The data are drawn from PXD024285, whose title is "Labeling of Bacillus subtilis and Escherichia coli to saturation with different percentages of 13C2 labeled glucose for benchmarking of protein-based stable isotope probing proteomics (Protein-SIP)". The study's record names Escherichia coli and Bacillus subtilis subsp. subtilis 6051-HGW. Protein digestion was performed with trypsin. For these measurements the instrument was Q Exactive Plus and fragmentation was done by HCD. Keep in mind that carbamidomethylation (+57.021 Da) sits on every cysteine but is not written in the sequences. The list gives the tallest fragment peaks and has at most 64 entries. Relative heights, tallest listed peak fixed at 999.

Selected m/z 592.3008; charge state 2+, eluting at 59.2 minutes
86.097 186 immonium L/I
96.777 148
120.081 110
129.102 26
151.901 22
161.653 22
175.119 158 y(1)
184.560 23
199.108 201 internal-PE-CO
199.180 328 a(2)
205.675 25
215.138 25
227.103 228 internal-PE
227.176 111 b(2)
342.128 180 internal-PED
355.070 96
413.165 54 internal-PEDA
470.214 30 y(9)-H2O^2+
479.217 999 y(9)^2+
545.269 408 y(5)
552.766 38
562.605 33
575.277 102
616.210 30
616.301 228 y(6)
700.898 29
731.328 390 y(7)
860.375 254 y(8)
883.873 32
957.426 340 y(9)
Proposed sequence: LLPEDAPSADR
ID confidence: 0.99
Alternatives: none close
Modified residues: none
Molecular formula: C50H82N14O19
Mass error: -0.9 ppm
Backbone bonds with an ion: 6 of 10
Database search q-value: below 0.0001
Protein match: Lipopolysaccharide heptosyltransferase 3 (waaQ, P25742)
Observed mass: 1182.587 Da